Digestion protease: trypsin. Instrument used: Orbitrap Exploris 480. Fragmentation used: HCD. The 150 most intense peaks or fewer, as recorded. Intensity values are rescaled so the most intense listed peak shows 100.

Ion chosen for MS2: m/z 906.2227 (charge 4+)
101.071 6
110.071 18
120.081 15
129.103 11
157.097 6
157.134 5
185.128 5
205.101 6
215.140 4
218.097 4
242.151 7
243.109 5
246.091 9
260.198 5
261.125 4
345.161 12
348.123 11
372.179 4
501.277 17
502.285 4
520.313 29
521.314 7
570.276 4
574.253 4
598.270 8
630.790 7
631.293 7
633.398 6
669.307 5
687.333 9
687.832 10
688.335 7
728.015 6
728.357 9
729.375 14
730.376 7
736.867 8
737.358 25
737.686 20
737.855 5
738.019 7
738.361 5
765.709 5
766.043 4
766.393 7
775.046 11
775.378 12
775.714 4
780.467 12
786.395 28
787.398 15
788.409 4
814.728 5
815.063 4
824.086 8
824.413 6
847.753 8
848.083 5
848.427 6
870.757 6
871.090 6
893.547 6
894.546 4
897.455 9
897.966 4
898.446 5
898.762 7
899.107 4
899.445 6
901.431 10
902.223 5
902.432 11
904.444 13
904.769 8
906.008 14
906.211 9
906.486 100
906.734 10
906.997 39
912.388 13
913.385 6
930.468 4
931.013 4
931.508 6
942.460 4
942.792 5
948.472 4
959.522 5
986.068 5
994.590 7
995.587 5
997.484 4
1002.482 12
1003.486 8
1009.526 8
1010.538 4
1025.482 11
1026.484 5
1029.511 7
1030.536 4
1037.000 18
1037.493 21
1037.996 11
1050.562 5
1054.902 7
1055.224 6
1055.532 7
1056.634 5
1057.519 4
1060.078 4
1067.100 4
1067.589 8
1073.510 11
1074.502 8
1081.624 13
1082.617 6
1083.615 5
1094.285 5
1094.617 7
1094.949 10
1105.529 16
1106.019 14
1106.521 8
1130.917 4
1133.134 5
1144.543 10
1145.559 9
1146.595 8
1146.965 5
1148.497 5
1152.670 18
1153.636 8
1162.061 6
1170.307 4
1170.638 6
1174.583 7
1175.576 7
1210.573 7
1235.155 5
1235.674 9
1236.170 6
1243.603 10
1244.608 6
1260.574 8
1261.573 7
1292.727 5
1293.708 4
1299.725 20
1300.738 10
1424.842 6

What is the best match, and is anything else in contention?
TMDLHADQIQGFFEKPVDHLFASTLFLPYLK
Assignment confidence: high, 99%

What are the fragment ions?
  101.071 imm Q
  110.071 imm H
  120.081 imm F
  129.103 y1-H2O
  205.101 a2
  260.198 y2
  348.123 b3
  520.313 y4
  521.314 y4 isotope
  570.276 a5
  598.270 b5
  633.398 y5
  669.307 b6
  737.358 b19(3+)
  737.686 b19(3+) isotope
  738.019 b19(3+) 2nd isotope
  775.046 b20(3+)
  775.378 b20(3+) isotope
  775.714 b20(3+) 2nd isotope
  780.467 y6
  847.753 b22(3+)
  848.083 b22(3+) isotope
  893.547 y7
  894.546 y7 isotope
  912.388 b8
  913.385 b8 isotope
  931.013 y16(2+)
  931.508 y16(2+) isotope
  986.068 y17-H2O(2+)
  994.590 y8
  995.587 y8 isotope
  997.484 a9
  1025.482 b9
  1026.484 b9 isotope
  1037.000 b18(2+)
  1050.562 y18-H2O(2+)
  1081.624 y9
  1082.617 y9 isotope
  1083.615 y9 2nd isotope
  1105.529 b19(2+)
  1133.134 y19(2+)
  1152.670 y10
  1162.061 b20(2+)
  1210.573 b11
  1235.155 y21(2+)
  1299.725 y11
  1300.738 y11 isotope

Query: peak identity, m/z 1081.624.
It is y9 at m/z 1081.624: the last 9 residues (STLFLPYLK), charge 1+.